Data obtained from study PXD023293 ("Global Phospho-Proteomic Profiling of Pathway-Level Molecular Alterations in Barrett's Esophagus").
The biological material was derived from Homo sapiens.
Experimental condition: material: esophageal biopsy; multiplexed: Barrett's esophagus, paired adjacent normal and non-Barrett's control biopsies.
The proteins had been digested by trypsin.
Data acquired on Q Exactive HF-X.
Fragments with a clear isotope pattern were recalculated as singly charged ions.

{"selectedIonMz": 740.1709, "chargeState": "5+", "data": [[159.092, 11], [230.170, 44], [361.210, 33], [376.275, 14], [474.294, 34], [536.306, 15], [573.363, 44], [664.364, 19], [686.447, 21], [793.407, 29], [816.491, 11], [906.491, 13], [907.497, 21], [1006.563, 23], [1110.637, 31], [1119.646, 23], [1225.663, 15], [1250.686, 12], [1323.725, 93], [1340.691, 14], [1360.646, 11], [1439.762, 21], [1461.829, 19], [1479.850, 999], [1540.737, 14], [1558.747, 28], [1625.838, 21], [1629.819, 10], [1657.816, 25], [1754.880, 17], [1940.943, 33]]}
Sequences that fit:
1) [+229.1629]-C[+57.0215]VTEGQGDRQPTVVGEEWVDDHSRETVILR	fairly high, 90%
Modified residues: a TMT 6/10/11-plex tag on the N-terminus and carbamidomethylation on C1 | Formula: C153[13C]4H251N46[15N]O54S | Explained intensity: 17% | Cleavages seen: 10 of 29 | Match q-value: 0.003 | Taxon: Homo sapiens | Precursor neutral mass: 3695.818 Da
Assignments:
immonium W: 159.092
cleaved tag: 230.170
y9: 1110.637
y10: 1225.663
y11: 1340.691
b10: 1360.646
y12: 1439.762
b12-H2O: 1540.737
b12: 1558.747
y13: 1625.838
a13: 1629.819
b13: 1657.816
y14: 1754.880
y16: 1940.943